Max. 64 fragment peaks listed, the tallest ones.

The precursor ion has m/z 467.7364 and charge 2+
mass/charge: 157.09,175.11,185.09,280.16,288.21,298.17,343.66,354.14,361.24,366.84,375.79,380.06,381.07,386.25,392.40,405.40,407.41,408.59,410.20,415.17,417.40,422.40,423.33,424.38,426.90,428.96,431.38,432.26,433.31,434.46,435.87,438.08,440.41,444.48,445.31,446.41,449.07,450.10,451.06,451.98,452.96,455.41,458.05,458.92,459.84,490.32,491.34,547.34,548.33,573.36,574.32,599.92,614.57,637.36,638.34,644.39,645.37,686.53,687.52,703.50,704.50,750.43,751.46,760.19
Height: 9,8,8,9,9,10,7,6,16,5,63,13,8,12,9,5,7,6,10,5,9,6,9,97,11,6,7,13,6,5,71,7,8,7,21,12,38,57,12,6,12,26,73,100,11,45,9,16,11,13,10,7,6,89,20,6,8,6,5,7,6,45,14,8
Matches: {"SPIM[Oxidation]ESVR": "confident, 99%"}
Modified residues: oxidation on M4
Formula: C38H67N11O14S
Calculated mass: 933.4590 Da
Share of listed intensity explained: 48%
Cleavages seen: 6 of 7
Measured neutral mass: 933.458 Da
Order not fixed by the main ion series: S6-V7
Matched peaks:
mz,ion
175.11,y1
361.24,y3
490.32,y4
637.36,y5
750.43,y6
375.79,y6^2
424.38,y7^2
185.09,b2
298.17,b3
445.31,b4
280.16,b3-H2O
157.09,a2 or y1-H2O
458.92,p-H2O^2
491.34,y4 iso1
638.34,y5 iso1
751.46,y6 iso1

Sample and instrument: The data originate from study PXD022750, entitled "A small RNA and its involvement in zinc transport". Organism(s): Haloferax volcanii. Sample conditions: strain: H66; genotype: wild type; material: cells; extract: cytosolic fraction; medium: Hv-Ca medium with uracil; time: exponential phase (OD650 0.6-0.74). The proteins were cleaved with trypsin. Setup: LTQ Orbitrap Velos, CID. Fragment tolerance: 0.5 m/z.